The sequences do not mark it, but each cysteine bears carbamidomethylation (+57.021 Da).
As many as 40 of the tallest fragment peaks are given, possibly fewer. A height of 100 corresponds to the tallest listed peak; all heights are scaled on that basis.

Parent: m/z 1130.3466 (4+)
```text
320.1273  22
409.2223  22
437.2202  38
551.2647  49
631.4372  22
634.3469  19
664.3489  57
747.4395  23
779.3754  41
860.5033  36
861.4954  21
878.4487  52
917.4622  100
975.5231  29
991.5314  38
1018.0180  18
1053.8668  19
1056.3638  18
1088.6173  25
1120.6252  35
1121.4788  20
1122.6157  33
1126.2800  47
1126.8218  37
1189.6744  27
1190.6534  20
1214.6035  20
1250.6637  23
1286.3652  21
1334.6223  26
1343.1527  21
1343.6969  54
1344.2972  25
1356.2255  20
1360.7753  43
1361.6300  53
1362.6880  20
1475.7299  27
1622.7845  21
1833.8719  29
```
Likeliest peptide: unidentified
Neutral mass: 4517.357 Da

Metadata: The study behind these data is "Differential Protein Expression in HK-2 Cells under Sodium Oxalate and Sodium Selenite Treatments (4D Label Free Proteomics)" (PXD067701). Source organism: Homo sapiens. Conditions of this sample: strain: HK-2; material: cells. Enzyme used for proteolysis: trypsin. MS instrument: Q Exactive | fragmentation: HCD.